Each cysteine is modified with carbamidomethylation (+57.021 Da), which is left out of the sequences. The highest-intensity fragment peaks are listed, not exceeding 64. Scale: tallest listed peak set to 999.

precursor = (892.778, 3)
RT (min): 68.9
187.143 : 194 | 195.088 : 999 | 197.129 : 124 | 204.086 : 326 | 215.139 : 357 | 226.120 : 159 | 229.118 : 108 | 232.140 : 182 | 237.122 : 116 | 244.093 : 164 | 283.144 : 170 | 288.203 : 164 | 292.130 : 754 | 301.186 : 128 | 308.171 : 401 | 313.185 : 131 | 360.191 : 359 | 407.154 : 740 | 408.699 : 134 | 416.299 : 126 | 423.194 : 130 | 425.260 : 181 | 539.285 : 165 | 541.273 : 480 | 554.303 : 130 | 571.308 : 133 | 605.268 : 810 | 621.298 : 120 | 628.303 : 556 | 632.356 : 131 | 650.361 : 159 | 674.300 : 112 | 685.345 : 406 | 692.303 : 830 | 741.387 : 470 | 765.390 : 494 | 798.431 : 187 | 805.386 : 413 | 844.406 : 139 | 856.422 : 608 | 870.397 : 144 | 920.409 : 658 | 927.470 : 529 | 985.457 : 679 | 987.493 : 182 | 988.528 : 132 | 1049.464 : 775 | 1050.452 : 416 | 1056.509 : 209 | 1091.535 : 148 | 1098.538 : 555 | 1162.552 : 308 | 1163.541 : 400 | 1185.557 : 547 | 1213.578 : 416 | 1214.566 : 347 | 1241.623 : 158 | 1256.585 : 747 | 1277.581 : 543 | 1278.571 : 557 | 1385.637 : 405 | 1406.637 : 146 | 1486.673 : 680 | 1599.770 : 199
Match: GHLDKVDPSKITEAEEELMEHIR, secure
Modified residues: none
Monoisotopic mass: 2675.3225 Da
Cleavages seen: 17 of 22
From protein: ATP synthase alpha subunit C-terminal domain-containing protein (DPMN_112918, A0A9D4KHR7)
Order not fixed by the main ion series: G1-H2, K5-V6, P8-K10, I22-R23
Labelled peaks: 195.088 = b2, 1256.585 = y10, 1486.673 = y12, 1185.557 = y9, 927.470 = y7, 765.390 = b7, 685.345 = y5, 1385.637 = y11, 308.171 = b3, 1056.509 = y8, 1599.770 = y13, 798.431 = y6, 987.493 = b18-H2O++, 425.260 = y3, 539.285 = b10++, 288.203 = y2, 650.361 = b6, 1241.623 = y21++, 313.185 = int. PSK, 632.356 = b6-H2O, 554.303 = y4, 423.194 = b4
Probably mixed in: LTYQDLEDLSPM(ox)EGR, charge 2, m/z 891.91; its peaks: 215.139 = b2, 232.140 = y2, 605.268 = y5, 692.303 = y6, 805.386 = y7, 920.409 = y8

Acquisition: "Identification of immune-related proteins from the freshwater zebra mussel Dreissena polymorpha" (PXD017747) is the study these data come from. Sample source (organism): Dreissena polymorpha. The proteins underwent trypsin digestion. MS used: Q Exactive HF.